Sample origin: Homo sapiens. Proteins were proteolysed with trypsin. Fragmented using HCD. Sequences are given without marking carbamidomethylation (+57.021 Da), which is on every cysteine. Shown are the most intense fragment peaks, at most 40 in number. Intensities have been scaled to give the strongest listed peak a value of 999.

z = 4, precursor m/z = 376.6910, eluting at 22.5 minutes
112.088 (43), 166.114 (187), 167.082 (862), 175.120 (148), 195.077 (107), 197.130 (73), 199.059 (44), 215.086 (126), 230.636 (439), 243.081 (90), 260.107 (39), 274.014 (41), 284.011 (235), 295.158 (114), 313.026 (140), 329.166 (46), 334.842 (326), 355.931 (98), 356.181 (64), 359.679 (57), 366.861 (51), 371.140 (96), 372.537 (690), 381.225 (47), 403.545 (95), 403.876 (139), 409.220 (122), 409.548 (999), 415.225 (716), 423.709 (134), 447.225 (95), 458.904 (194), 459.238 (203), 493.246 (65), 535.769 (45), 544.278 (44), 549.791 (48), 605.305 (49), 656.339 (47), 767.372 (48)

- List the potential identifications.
  EMQLRQEEERR
Confidence: 0.99
Could also be: n/a

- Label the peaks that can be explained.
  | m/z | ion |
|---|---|
| 415.225 | y(9)³⁺ |
| 372.537 | y(8)³⁺ |
| 230.636 | y(3)²⁺ |
| 334.842 | y(7)³⁺ |
| 459.238 | y(10)³⁺ iso1 |
| 458.904 | y(10)³⁺ |
| 166.114 | y(2)²⁺ |
| 175.120 | y(1) |
| 423.709 | y(6)²⁺ |
| 295.158 | y(4)²⁺ |
| 371.140 | b(3)-H2O |
| 243.081 | b(2)-H2O |
| 493.246 | y(7)-NH3²⁺ |
| 359.679 | y(5)²⁺ |
| 549.791 | y(8)-NH3²⁺ |
| 112.088 | imm R-NH3 |
| 260.107 | internal MQ |

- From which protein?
  Splicing factor, proline- and glutamine-rich (SFPQ, P23246), residues 562 to 572.

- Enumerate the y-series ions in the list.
  y1, y2, y3, y4, y5, y6, y7, y8, y9 and y10.